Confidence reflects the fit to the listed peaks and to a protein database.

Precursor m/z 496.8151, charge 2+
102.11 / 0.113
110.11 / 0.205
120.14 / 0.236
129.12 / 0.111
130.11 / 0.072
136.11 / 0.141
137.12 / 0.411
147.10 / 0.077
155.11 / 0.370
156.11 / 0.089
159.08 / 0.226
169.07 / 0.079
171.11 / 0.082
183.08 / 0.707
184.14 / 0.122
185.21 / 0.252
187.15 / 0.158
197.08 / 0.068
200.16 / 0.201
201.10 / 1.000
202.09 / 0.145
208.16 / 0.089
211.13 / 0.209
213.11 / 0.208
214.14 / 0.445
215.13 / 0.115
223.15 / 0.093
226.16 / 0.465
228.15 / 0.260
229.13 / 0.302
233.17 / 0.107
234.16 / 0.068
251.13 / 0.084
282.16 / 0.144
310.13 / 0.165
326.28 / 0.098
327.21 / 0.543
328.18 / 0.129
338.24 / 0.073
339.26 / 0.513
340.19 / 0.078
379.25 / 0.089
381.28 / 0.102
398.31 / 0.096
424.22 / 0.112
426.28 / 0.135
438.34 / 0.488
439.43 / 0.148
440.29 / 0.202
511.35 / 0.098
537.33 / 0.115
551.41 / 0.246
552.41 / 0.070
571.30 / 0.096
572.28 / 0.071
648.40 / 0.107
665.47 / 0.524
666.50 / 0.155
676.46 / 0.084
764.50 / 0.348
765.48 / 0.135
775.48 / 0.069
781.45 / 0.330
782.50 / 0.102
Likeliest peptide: EVVNIVLAK(+8), 0.99
Modified residues: a heavy SILAC label on K9
Calculated monoisotopic mass: 991.6157 Da
Source protein: Ligand-dependent nuclear receptor-interacting factor 1 (LRIF1, Q5T3J3)
Protein positions: 410-418
Protein's organism: Homo sapiens
Identified fragments:
y1: 155.11
y2: 226.16
y3: 339.26
y4: 438.34
y5: 551.41
y6: 665.47
y7: 764.50
b2: 229.13
b3: 328.18
y1-H2O: 137.12
y2-H2O: 208.16
y6-NH3: 648.40
b2-H2O: 211.13
b3-H2O: 310.13
b4-H2O: 424.22
b5-H2O: 537.33
a1: 102.11
a2: 201.10
y4 iso1: 439.43
y5 iso1: 552.41
y6 iso1: 666.50
y7 iso1: 765.48

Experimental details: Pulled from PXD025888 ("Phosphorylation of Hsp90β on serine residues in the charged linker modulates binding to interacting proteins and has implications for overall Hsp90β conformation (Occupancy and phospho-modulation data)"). The sample was taken from Homo sapiens. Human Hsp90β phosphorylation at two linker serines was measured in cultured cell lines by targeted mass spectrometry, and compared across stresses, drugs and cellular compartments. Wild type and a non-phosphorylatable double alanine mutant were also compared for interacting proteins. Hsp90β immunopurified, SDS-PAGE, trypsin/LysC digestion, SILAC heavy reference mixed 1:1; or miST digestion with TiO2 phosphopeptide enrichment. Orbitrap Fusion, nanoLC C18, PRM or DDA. The mass spectrometer used for acquisition was Orbitrap Fusion. Fragment masses are of low resolution, good to about 0.5 m/z.